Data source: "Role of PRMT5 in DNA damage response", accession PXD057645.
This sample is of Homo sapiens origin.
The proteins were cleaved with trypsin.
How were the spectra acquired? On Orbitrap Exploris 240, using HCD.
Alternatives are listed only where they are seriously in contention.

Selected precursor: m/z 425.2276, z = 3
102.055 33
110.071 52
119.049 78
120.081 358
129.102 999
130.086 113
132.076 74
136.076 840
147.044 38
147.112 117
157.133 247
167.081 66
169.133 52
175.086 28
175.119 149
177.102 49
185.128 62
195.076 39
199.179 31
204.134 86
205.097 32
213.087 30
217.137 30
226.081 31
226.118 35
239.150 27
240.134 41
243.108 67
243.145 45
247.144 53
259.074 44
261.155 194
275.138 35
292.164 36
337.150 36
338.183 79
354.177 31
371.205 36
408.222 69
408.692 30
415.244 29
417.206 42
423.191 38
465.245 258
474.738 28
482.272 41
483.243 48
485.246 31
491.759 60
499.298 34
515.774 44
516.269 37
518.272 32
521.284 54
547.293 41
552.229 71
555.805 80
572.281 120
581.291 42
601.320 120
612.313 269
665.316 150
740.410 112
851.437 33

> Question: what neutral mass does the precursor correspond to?
Neutral mass: 1272.661 Da; formula: (m/z − 1.00728) × 3.

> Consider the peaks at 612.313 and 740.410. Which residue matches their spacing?
The interval measures 128.097 and matches lysine (K), residue mass 128.095.

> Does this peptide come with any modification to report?
None.

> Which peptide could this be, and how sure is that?
YKNQKFGFGGK (confident, 99%)

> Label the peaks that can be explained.
Imm-F = 120.081 | y1-H2O = 129.102 | y1-NH3 = 130.086 | Imm-Y = 136.076 | y1 = 147.112 | FG-CO internal = 177.102 | y2 = 204.134 | FG internal = 205.097 | NQ internal = 243.108 | y3-H2O = 243.145 | y3 = 261.155 | b2-NH3 = 275.138 | b2 = 292.164 | KNQ internal = 371.205 | y4 = 408.222 | y5 = 465.245 | y9-NH3++ = 483.243 | y9++ = 491.759 | KNQK internal = 499.298 | NQKF internal = 518.272 | y10-NH3++ = 547.293 | y10++ = 555.805 | y6 = 612.313 | y7 = 740.410 | y8-NH3 = 851.437

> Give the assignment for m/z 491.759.
m/z 491.759 represents y9++, namely the last 9 residues (NQKFGFGGK), charge 2+.

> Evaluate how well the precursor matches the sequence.
Theory gives m/z 425.2278; the error is then -0.4 ppm.

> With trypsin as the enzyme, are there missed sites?
Yes; the enzyme missed 2, after K2 and K5.

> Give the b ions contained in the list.
b2.